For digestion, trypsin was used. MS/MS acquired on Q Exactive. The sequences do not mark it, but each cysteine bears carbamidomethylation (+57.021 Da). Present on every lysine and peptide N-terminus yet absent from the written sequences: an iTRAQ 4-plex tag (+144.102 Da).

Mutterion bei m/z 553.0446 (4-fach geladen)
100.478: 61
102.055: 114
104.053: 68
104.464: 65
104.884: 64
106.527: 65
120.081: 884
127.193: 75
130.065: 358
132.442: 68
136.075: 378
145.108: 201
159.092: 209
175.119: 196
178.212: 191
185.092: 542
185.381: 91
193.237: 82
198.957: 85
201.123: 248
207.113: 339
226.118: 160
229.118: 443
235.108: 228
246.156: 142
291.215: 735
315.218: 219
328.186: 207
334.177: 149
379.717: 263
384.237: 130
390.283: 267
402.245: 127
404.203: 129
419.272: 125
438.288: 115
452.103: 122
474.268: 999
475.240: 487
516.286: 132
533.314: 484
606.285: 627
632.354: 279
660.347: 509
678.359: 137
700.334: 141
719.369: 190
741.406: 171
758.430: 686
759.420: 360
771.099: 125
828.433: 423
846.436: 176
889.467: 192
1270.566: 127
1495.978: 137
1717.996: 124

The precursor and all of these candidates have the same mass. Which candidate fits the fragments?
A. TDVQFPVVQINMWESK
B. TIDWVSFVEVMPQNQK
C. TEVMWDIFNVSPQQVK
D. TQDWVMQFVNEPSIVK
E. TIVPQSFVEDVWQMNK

Candidate B.

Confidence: firm
Peak assignments:
ion	m/z
y1	291.215
y2	419.272
y3	533.314
y5	758.430
y5 2+	379.717
y6	889.467
b1	246.156
b3	474.268
b4	660.347
b5	759.420
b6	846.436
y2-NH3	402.245
y3-NH3	516.286
b5-H2O	741.406
b6-H2O	828.433
a4	632.354
int ID-CO	201.123
int SF-CO	207.113
int PQ	226.118
int ID	229.118
int SF	235.108
int VEV	328.186
int VSF	334.177
imm(E)	102.055
imm(M)	104.053
imm(F)	120.081
imm(W)	159.092
intact tag	145.108